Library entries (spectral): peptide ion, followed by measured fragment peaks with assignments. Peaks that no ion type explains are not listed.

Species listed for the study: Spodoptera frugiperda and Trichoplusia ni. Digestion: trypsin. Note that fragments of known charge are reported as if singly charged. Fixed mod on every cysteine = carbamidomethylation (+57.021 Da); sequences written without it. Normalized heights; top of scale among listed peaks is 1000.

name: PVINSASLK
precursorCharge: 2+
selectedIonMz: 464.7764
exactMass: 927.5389
productMz: [129.10,130.09,147.11,169.13,185.17,197.13,202.08,213.16,228.10,228.14,242.19,246.11,255.11,260.20,273.12,297.16,310.21,315.17,347.23,360.15,386.20,418.27,424.26,487.29,505.30,511.29,582.33,601.33,602.32,619.34,651.35,652.34,669.36,714.42,715.41,732.43,813.48,831.50,928.55]
rel: [58,52,99,819,21,373,29,13,11,31,12,16,11,66,29,20,43,32,146,48,14,65,22,13,139,25,15,17,54,349,22,17,22,36,37,1000,30,453,117]
ann: ["y1-18","y1-17","y1","a2","internal-VI-28","b2","internal-NS","internal-VI","internal-SAS-18","internal-IN","y2-18","internal-SAS","internal-NSA-18","y2","internal-NSA","internal-INS-18","b3","internal-INS","y3","internal-NSAS","internal-INSA","y4","b4","y5-18","y5","b5","b6","y6-18","y6-17","y6","b7-18","b7-17","b7","y7-18","y7-17","y7","y8-18","y8","p"]
Probability correct: 99%

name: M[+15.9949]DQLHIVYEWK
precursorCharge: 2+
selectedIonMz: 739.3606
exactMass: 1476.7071
productMz: [129.10,130.09,136.08,147.11,159.09,223.15,251.15,263.07,315.18,316.17,327.13,333.19,391.13,444.23,462.23,504.21,577.27,613.28,625.30,641.27,690.36,724.36,726.36,754.35,837.45,853.42,974.51,1087.59,1145.53]
rel: [295,199,73,451,511,56,72,74,50,195,99,1000,424,168,53,83,97,51,387,443,223,334,98,298,252,417,586,184,498]
ann: ["y1-18","y1-17","Y immonium","y1","W immonium","internal-LH-28","internal-LH","b2","y2-18","y2-17","b3-64","y2","b3","y3-18","y3","b4","b5-64","a5","y4","b5","b6-64","y5","a6","b6","y6","b7","y7","y8","b9"]
Probability correct: 99%

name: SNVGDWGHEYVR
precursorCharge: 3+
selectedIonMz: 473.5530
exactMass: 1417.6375
productMz: [136.08,159.09,175.12,202.08,284.13,341.15,352.18,437.25,465.22,566.29,609.28,703.35,760.37,946.45,1118.50]
rel: [678,344,370,498,1000,128,297,102,150,294,86,111,650,100,846]
ann: ["Y immonium","W immonium","y1","b2","b3-17","b4-17","y5(2+)","y3","y7-17(2+)","y4","y10(2+)","y5","y6","y7","y9"]
Probability correct: 99%